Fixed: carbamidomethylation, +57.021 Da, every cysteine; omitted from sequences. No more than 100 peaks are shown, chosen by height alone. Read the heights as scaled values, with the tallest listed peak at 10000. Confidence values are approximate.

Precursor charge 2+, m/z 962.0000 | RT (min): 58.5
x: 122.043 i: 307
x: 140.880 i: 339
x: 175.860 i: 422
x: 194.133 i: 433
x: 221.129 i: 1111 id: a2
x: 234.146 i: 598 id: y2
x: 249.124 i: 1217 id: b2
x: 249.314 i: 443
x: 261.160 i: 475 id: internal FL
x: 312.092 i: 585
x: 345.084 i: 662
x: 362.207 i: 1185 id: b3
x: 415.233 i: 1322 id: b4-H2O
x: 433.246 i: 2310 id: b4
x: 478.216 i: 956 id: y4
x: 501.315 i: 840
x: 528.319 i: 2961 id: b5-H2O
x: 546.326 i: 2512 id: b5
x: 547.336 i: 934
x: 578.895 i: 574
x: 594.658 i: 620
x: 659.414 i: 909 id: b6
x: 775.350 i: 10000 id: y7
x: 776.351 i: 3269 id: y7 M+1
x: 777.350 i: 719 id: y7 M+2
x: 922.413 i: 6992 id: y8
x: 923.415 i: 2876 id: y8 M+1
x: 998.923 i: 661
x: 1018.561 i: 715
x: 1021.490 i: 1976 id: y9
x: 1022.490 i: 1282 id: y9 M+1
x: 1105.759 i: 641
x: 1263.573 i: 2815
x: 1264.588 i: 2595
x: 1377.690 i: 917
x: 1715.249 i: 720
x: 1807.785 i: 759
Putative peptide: TFLALINQVFPAEEDSK picked at isotope +1
Confidence in the match: 0.90
Intensity explained: 73%; Organism: Homo sapiens; Observed mass: 1921.985 Da (M+1 peak); Residues whose order the peaks leave open: T1-F2, N7-Q8, P11-E13, E14-D15, S16-K17

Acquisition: Sample source (organism): Homo sapiens. enzyme=trypsin. Fragmentation technique: HCD.